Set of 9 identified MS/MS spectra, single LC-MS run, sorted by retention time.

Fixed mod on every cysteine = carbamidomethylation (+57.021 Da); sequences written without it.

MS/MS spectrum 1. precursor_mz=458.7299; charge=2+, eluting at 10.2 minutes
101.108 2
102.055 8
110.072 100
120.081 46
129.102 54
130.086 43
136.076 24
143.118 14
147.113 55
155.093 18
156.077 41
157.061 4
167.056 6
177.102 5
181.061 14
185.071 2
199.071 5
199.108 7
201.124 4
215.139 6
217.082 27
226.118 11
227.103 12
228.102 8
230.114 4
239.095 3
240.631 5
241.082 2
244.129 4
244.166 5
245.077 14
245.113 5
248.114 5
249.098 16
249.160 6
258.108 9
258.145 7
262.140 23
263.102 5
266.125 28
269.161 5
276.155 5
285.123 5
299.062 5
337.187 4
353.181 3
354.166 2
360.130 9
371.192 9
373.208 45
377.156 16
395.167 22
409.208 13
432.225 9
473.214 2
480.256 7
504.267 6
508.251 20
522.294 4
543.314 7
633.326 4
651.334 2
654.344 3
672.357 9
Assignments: 147.113 is y1 +K | 262.140 is y2 +D | 409.208 is y3 +F | 522.294 is y4 +I | 651.334 is y5 +E | 266.125 is b2 +HQ | 395.167 is b3 +E | 508.251 is b4 +I | 129.102 is y1-18 | 130.086 is y1-17 | 244.129 is y2-18 | 245.113 is y2-17 | 633.326 is y5-18 | 248.114 is b2-18 | 249.098 is b2-17 | 377.156 is b3-18 | 480.256 is a4 | 230.114 is internal QE-28 | 258.108 is internal QE | 263.102 is internal FD | 353.181 is internal QEI-18 | 371.192 is internal QEI | 101.108 is imm. K | 102.055 is imm. E | 110.072 is imm. H | 120.081 is imm. F
Sequence: HQEIFDK
Confidence: secure
Protein match: Dedicator of cytokinesis protein 1 (Dock1, Q8BUR4)
Protein positions: 1706-1712

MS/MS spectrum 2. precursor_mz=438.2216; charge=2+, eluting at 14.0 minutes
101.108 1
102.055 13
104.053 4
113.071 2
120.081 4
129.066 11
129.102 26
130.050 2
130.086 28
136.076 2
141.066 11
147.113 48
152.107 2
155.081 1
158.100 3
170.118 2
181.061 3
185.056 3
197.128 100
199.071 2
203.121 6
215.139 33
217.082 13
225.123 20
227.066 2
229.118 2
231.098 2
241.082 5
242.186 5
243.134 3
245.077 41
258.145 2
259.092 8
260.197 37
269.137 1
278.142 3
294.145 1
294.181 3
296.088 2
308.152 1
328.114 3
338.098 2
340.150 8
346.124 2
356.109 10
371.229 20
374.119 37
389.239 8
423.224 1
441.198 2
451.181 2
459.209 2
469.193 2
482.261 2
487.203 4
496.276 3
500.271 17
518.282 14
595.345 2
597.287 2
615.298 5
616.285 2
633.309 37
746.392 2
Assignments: 147.113 is y1 +K | 260.197 is y2 +I | 389.239 is y3 +E | 518.282 is y4 +E | 633.309 is y5 +D | 746.392 is y6 +L | 243.134 is b2 +EL | 487.203 is b4 +DE | 129.102 is y1-18 | 130.086 is y1-17 | 242.186 is y2-18 | 371.229 is y3-18 | 500.271 is y4-18 | 615.298 is y5-18 | 616.285 is y5-17 | 308.152 is y5-18^2+ | 225.123 is b2-18 | 340.150 is b3-18 | 469.193 is b4-18 | 102.055 is a1 | 215.139 is a2 | 459.209 is a4 | 217.082 is internal DE-28 | 227.066 is internal DE-18 | 229.118 is internal LD | 231.098 is internal EE-28 | 241.082 is internal EE-18 | 245.077 is internal DE | 259.092 is internal EE | 356.109 is internal DEE-18 | 374.119 is internal DEE | 101.108 is imm. K
Sequence: ELDEEIK
Confidence: probable

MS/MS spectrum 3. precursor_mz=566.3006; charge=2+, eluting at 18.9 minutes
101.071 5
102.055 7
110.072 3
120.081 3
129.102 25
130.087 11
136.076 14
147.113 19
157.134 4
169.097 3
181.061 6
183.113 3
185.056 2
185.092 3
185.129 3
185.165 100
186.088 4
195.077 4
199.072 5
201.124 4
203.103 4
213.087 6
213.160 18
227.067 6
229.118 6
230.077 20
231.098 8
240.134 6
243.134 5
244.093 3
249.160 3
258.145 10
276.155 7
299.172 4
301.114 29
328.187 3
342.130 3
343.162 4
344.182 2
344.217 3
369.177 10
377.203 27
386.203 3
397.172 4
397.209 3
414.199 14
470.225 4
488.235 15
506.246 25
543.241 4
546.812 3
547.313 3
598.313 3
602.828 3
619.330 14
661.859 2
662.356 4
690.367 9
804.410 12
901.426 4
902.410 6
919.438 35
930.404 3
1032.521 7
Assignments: 147.113 is y1 +K | 276.155 is y2 +E | 377.203 is y3 +T | 506.246 is y4 +E | 619.330 is y5 +I | 690.367 is y6 +A | 804.410 is y7 +N | 919.438 is y8 +D | 1032.521 is y9 +L | 213.160 is b2 +VL | 328.187 is b3 +D | 129.102 is y1-18 | 130.087 is y1-17 | 258.145 is y2-18 | 488.235 is y4-18 | 901.426 is y8-18 | 902.410 is y8-17 | 185.165 is a2 | 157.134 is internal AI-28 | 185.129 is internal AI | 186.088 is internal NA | 201.124 is internal LD-28 | 203.103 is internal ET-28 | 213.087 is internal ET-18 | 229.118 is internal LD | 230.077 is internal DN | 231.098 is internal ET | 243.134 is internal IE | 299.172 is internal NAI | 301.114 is internal DNA | 343.162 is internal LDN | 344.182 is internal IET | 414.199 is internal LDNA | 102.055 is imm. E
Sequence: VLDNAIETEK
Confidence: secure
Protein match: Spectrin beta chain, non-erythrocytic 1 (Sptbn1, Q62261)
Protein positions: 293-302

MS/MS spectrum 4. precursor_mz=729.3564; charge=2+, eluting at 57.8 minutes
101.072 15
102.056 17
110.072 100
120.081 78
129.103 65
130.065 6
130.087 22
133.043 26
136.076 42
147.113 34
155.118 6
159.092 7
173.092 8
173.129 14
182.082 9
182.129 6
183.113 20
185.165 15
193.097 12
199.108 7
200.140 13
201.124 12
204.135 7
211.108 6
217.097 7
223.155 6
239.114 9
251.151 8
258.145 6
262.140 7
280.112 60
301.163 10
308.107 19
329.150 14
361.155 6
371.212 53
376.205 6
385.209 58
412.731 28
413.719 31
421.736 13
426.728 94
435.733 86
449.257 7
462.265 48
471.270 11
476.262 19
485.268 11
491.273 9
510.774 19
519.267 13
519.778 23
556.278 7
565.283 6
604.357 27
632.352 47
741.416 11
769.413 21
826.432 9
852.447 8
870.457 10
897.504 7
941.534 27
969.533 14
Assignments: 182.082 is y1 +Y | 329.150 is y2 +F | 301.163 is b3 +SGR | 519.267 is b5 +AF | 632.352 is b6 +L | 769.413 is b7 +H | 385.209 is b7^2+ | 870.457 is b8 +T | 435.733 is b8^2+ | 969.533 is b9 +V | 485.268 is b9^2+ | 565.283 is b10^2+ +C | 376.205 is b7-18^2+ | 852.447 is b8-18 | 426.728 is b8-18^2+ | 476.262 is b9-18^2+ | 556.278 is b10-18^2+ | 491.273 is a5 | 604.357 is a6 | 741.416 is a7 | 941.534 is a9 | 173.129 is internal TV-28 | 183.113 is internal TV-18 | 201.124 is internal TV | 223.155 is internal LH-28 | 239.114 is internal HT | 251.151 is internal LH | 280.112 is internal CF-28 | 308.107 is internal CF | 361.155 is internal TVC | 110.072 is imm. H | 120.081 is imm. F | 133.043 is imm. C(cam) | 136.076 is imm. Y
Sequence: SGRAFLHTVCFY
Confidence: secure
Protein match: RNA polymerase II subunit A C-terminal domain phosphatase SSU72 (Ssu72, Q9CY97)
Protein positions: 183-194

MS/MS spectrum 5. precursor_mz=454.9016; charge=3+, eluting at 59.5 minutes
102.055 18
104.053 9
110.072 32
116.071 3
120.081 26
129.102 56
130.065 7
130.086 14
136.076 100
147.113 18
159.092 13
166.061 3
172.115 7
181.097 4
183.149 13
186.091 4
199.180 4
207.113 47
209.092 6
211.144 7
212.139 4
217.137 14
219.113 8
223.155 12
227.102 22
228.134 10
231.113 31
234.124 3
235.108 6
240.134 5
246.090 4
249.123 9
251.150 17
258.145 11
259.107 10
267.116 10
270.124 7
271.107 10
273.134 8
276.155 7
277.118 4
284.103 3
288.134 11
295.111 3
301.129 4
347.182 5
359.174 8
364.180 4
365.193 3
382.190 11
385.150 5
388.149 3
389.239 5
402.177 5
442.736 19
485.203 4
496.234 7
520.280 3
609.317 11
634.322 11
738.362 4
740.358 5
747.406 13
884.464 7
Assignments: 147.113 is y1 +K | 276.155 is y2 +E | 389.239 is y3 +L | 520.280 is y4 +M | 634.322 is y5 +N | 747.406 is y6 +I | 884.464 is y7 +H | 442.736 is y7^2+ | 235.108 is b2 +AY | 365.193 is b6^2+ | 129.102 is y1-18 | 130.086 is y1-17 | 258.145 is y2-18 | 207.113 is a2 | 223.155 is internal LH-28 | 228.134 is internal IN | 246.090 is internal NM | 251.150 is internal LH | 267.116 is internal YM-28 | 295.111 is internal YM | 359.174 is internal INM | 382.190 is internal MLH | 496.234 is internal HINM | 102.055 is imm. E | 104.053 is imm. M | 110.072 is imm. H | 136.076 is imm. Y
Sequence: AYMLHINMLEK
Confidence: secure
Protein match: Proline-serine-threonine phosphatase-interacting protein 2 (Pstpip2, Q99M15)
Protein positions: 190-200

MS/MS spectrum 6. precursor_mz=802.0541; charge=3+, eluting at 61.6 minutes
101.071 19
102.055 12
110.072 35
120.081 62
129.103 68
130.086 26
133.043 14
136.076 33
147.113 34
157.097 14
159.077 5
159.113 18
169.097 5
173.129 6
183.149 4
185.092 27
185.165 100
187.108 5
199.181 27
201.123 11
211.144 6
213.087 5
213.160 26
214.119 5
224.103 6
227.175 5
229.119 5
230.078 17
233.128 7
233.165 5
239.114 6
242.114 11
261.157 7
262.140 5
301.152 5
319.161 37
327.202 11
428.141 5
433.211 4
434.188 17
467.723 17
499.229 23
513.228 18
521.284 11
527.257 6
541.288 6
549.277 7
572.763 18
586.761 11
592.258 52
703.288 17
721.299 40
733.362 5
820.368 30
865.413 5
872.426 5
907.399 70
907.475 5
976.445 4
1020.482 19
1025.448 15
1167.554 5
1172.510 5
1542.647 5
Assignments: 147.113 is y1 +K | 262.140 is y2 +D | 319.161 is y3 +G | 434.188 is y4 +D | 592.258 is y6 +GT | 721.299 is y7 +E | 820.368 is y8 +V | 907.399 is y9 +S | 1020.482 is y10 +L | 1167.554 is y11 +F | 213.160 is b2 +VL | 129.103 is y1-18 | 130.086 is y1-17 | 301.152 is y3-18 | 703.288 is y7-18 | 185.165 is a2 | 157.097 is internal PS-28 | 159.077 is internal GT | 159.113 is internal SV-28 | 169.097 is internal SV-18 | 173.129 is internal LS-28 | 183.149 is internal LP-28 | 185.092 is internal PS | 187.108 is internal SV | 201.123 is internal LS | 211.144 is internal LP | 224.103 is internal PSG-18 | 229.119 is internal VE | 239.114 is internal HT | 242.114 is internal PSG | 549.277 is internal PSGIGH | 102.055 is imm. E | 110.072 is imm. H | 120.081 is imm. F | 133.043 is imm. C(cam)
Sequence: VLPSGIGHTTNCFLSVEGTDGDK
Confidence: secure
Protein match: Mitofusin-1 (Mfn1, Q811U4)
Protein positions: 100-122

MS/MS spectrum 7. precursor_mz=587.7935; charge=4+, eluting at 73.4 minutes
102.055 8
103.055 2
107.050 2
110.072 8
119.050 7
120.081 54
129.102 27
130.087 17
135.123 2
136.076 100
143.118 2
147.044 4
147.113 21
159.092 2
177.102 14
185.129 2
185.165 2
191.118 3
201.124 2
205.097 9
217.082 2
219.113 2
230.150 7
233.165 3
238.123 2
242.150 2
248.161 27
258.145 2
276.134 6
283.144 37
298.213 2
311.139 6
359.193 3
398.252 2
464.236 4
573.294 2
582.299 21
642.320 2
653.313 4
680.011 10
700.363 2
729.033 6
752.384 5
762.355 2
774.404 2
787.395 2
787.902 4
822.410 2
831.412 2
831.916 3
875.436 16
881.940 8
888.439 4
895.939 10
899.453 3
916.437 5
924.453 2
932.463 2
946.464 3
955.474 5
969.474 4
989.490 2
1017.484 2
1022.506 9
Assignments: 147.113 is y1 +K | 248.161 is y2 +T | 464.236 is y4 +SE | 582.299 is y10^2+ | 642.320 is y16^3+ | 680.011 is y17^3+ +L | 729.033 is y18^3+ +F | 311.139 is b2 +YF | 129.102 is y1-18 | 130.087 is y1-17 | 230.150 is y2-18 | 359.193 is y3-18 | 573.294 is y10-18^2+ | 283.144 is a2 | 217.082 is internal ES | 242.150 is internal LQ | 276.134 is internal FQ | 398.252 is internal LQR | 102.055 is imm. E | 120.081 is imm. F | 136.076 is imm. Y
Sequence: YFLQRFQSDARELTESETK
Confidence: probable
Protein match: Oncomodulin (Ocm, P51879)
Protein positions: 66-84

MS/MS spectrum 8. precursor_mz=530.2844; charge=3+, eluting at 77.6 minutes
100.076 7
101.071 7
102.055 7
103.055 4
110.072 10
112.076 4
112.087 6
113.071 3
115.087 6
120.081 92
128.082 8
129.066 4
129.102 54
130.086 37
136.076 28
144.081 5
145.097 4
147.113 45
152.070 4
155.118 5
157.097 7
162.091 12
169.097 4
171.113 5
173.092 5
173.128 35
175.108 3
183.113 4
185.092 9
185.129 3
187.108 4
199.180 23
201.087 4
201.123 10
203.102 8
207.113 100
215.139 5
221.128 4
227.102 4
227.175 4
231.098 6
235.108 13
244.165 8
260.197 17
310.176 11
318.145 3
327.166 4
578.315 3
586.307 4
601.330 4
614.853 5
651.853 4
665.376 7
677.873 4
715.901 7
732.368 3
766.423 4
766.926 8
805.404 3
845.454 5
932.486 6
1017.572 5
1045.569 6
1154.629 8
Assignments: 147.113 is y1 +K | 310.176 is y2 +Y | 1154.629 is y9 | 677.873 is y11^2+ +TV | 235.108 is b2 +SF | 129.102 is y1-18 | 130.086 is y1-17 | 318.145 is b3-18 | 207.113 is a2 | 173.128 is internal TV-28 | 183.113 is internal TV-18 | 201.123 is internal TV | 203.102 is internal TE-28 | 231.098 is internal TE | 102.055 is imm. E | 112.087 is imm. R-17 | 120.081 is imm. F | 136.076 is imm. Y
Sequence: SFTVTELRTMIYK
Confidence: probable
Protein match: Endoribonuclease LACTB2 (Lactb2, Q99KR3)
Protein positions: 235-247

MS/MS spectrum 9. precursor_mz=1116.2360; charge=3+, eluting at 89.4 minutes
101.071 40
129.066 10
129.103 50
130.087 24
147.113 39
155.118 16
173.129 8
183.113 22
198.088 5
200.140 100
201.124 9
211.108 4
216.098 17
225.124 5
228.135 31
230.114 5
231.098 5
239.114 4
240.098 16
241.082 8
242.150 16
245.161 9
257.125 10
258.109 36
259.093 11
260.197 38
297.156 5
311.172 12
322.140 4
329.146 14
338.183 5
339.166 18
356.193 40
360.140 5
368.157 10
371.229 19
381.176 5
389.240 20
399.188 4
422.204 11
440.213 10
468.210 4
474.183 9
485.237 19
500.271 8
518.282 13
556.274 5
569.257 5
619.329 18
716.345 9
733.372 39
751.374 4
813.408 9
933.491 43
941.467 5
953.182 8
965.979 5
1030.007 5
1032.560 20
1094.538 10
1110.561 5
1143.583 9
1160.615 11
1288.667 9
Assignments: 147.113 is y1 +K | 260.197 is y2 +L | 389.240 is y3 +E | 518.282 is y4 +E | 619.329 is y5 +T | 733.372 is y6 +N | 933.491 is y8 +TV | 1032.560 is y9 +V | 1160.615 is y10 +Q | 1288.667 is y11 +Q | 228.135 is b2 +NL | 356.193 is b3 +Q | 485.237 is b4 +E | 556.274 is b5 +A | 813.408 is b7 +KE | 941.467 is b8 +Q | 751.374 is b12^2+ | 965.979 is b16^2+ | 1030.007 is b17^2+ +Q | 129.103 is y1-18 | 130.087 is y1-17 | 371.229 is y3-18 | 500.271 is y4-18 | 716.345 is y6-17 | 1143.583 is y10-17 | 211.108 is b2-17 | 338.183 is b3-18 | 339.166 is b3-17 | 468.210 is b4-17 | 200.140 is a2 | 1110.561 is precursor-17^3+ | 173.129 is internal VT-28 | 183.113 is internal VT-18 | 198.088 is internal QS-18 | 201.124 is internal VT | 216.098 is internal QS | 230.114 is internal QT | 231.098 is internal TE | 240.098 is internal QE-18 | 241.082 is internal EE-18 | 242.150 is internal LQ | 257.125 is internal QQ | 258.109 is internal QE | 259.093 is internal EE | 329.146 is internal QEA | 360.140 is internal TEE | 474.183 is internal NTEE | 101.071 is imm. Q
Sequence: NLQEAKEQFERQSQTLQQQVTVNTEELK
Confidence: secure
Protein match: Keratin, type I cytoskeletal 20 (Krt20, Q9D312)
Protein positions: 260-287

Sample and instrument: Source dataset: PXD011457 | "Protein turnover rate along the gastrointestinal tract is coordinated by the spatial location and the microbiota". The origin of the sample is Mus musculus. Recorded for this sample: fraction: SAX fraction pH 3. Digestion protease: trypsin. Acquired with HCD fragmentation.